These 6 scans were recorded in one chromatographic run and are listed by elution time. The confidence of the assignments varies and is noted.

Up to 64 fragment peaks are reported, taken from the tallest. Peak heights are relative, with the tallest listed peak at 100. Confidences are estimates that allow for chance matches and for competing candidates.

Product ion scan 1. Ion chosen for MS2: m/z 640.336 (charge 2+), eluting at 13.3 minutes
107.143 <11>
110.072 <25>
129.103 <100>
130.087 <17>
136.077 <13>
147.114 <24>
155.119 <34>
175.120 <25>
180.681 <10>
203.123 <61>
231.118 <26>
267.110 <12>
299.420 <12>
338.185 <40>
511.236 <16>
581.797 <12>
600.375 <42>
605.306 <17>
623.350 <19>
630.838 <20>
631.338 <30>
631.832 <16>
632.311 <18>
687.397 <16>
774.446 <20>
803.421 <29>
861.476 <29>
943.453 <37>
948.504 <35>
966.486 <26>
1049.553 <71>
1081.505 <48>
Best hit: VMTSSSSPGVSLK, probability 0.99
Molecular formula: C53H94N14O20S | Calculated mass: 1278.6490 Da
Peak identities:
129.103 y1-H2O
130.087 y1-NH3
147.114 y1
203.123 a2
231.118 b2
581.797 y12-H2O^2+
600.375 y6
631.338 precursor-H2O^2+
631.832 precursor-NH3^2+
687.397 y7
774.446 y8
861.476 y9
948.504 y10
1049.553 y11

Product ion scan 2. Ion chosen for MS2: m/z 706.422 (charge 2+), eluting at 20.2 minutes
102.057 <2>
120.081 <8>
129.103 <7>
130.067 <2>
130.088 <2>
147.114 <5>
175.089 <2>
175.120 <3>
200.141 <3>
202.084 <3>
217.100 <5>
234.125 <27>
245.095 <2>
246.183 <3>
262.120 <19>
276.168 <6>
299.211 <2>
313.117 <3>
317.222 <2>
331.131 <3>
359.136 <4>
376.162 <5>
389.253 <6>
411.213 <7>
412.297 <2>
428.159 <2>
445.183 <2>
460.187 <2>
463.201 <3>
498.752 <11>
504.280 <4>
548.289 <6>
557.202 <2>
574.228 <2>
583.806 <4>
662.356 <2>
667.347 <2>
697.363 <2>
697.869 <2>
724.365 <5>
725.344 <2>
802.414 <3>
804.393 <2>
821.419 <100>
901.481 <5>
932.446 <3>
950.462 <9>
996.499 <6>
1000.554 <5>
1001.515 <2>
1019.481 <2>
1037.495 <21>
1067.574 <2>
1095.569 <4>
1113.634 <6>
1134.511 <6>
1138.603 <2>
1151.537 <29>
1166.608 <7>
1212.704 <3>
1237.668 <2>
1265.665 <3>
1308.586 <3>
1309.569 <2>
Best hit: AKVLVVDDQLGVR, probability 0.90
Molecular formula: C62H110N18O19 | Calculated mass: 1410.8195 Da
Peak identities:
175.120 y1
200.141 b2
299.211 b3
412.297 b4
802.414 y7
901.481 y8
1000.554 y9
1113.634 y10
1212.704 y11
Probably co-isolated: NFNSEPGYDLTR (2+), giving b2 262.120, y2 276.168, b3 376.162, y3 389.253, b4 463.201, y4 504.280, y5 667.347, y6 724.365, y7 821.419, y8 950.462, y9 1037.495, y10 1151.537

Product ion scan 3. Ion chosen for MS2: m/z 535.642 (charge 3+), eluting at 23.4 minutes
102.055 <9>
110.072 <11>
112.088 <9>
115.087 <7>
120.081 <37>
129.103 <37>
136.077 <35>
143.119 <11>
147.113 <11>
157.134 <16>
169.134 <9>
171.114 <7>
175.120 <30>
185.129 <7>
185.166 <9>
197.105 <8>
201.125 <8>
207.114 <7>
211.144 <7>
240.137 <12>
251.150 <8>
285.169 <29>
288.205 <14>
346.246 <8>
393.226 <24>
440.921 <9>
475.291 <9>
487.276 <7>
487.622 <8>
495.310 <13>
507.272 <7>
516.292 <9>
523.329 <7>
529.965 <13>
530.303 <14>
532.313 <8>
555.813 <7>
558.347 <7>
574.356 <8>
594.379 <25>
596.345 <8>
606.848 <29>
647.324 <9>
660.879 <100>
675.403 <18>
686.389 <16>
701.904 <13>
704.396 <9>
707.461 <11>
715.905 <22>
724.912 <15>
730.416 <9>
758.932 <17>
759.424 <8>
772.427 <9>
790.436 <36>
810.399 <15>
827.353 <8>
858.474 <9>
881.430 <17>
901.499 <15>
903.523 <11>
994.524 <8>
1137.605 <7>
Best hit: AGRPLVLAYRDFAR, probability 0.90
Molecular formula: C73H117N23O18 | Calculated mass: 1603.8947 Da
Peak identities:
112.088 imm(R-NH3)
120.081 imm(F)
136.077 imm(Y)
157.134 int LA-CO
175.120 y1
185.129 int LA
211.144 int PL
285.169 b3
393.226 y3
440.921 y11^3+
495.310 b5
529.965 precursor-NH3^3+
530.303 precursor-NH3^3+ M+1
555.813 y9^2+
594.379 b6
606.848 b11^2+
647.324 y5-NH3
660.879 y11^2+
707.461 b7
715.905 b13^2+
730.416 y12-NH3^2+
758.932 y13-NH3^2+
810.399 y6-NH3
881.430 y7-NH3
994.524 y8-NH3

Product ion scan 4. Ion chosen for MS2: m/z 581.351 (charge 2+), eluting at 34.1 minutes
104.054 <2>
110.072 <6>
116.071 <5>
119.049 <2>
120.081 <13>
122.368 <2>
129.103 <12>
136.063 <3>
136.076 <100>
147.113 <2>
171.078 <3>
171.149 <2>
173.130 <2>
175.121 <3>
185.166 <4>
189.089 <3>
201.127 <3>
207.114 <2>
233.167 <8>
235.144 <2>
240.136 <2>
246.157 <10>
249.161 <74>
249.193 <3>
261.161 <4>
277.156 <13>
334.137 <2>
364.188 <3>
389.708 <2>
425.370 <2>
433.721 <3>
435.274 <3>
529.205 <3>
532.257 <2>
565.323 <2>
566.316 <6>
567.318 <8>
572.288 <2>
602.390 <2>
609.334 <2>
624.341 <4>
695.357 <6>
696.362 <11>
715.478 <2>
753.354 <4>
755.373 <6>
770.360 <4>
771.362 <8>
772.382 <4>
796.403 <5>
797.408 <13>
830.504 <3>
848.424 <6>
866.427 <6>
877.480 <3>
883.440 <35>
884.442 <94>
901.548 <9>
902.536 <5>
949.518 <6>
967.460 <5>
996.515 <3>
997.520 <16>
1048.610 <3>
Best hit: IFADIASIALK, probability 0.90
Molecular formula: C55H92N12O15 | Calculated mass: 1160.6805 Da
Peak identities:
120.081 imm(F)
129.103 y1-H2O
147.113 y1
233.167 a2
261.161 b2
602.390 y6
715.478 y7
830.504 y8
901.548 y9
1048.610 y10
Probably co-isolated: YLSTEMFRL (2+), giving b2 277.156, b3 364.188, y3 435.274, y4 566.316, y5 695.357, y6 796.403, y7 883.440

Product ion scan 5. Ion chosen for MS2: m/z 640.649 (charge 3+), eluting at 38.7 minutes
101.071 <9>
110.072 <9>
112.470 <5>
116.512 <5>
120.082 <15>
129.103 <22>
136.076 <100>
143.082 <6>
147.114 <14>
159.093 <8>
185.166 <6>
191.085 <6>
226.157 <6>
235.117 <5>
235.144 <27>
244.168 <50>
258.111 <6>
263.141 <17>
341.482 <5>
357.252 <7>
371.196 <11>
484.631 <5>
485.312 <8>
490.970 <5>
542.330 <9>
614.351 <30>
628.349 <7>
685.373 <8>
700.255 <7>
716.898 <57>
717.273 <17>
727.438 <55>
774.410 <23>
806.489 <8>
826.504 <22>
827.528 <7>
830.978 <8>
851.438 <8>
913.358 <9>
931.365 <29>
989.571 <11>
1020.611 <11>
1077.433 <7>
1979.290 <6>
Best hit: QNTEEDVDYVLEQLPK, probability 0.99
Molecular formula: C83H130N20O32 | Calculated mass: 1918.9160 Da
Peak identities:
101.071 a1
129.103 y1-H2O
136.076 imm(Y)
147.114 y1
226.157 y2-H2O
235.144 int YV-CO
244.168 y2
258.111 int EQ
263.141 int YV
357.252 y3
371.196 int LEQ
485.312 y4
614.351 y5
700.255 b6-NH3
717.273 b6
727.438 y6
826.504 y7
913.358 b8-H2O
931.365 b8
989.571 y8

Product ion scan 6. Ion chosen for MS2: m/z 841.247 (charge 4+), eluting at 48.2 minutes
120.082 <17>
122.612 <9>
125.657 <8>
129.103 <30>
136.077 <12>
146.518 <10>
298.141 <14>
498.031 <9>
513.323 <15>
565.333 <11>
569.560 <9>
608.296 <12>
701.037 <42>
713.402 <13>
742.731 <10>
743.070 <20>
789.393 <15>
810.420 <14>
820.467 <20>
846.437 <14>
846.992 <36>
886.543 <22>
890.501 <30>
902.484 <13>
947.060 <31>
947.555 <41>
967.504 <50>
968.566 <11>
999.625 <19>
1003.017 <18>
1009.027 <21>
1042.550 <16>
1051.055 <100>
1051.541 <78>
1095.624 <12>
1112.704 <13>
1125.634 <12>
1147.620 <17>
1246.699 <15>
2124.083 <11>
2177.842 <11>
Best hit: ALKPSLIYLIGGSGVISPAVSEEIAAALKPAAVR, probability 0.60
Peak identities:
136.077 imm(Y)
513.323 y5
713.402 y14^2+
846.992 y17^2+
886.543 b8
890.501 y18^2+
947.060 y19^2+
947.555 y19^2+ M+1
999.625 b9
1112.704 b10
1125.634 y24^2+

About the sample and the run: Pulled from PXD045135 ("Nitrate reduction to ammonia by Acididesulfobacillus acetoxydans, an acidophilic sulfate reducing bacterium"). The material is from Acididesulfobacillus acetoxydans. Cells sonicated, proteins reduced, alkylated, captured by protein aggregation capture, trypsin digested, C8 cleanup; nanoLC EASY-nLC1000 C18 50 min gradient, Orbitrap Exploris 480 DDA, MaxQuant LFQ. Recorded for this sample: strain: DSM 29876; material: cells; medium: anoxic basal medium with glycerol and yeast extract; time: mid-exponential phase; treatment: nitrate as electron acceptor (20 mM nitrate). The digestion used trypsin. How were the spectra acquired? On Orbitrap Exploris 480, using HCD.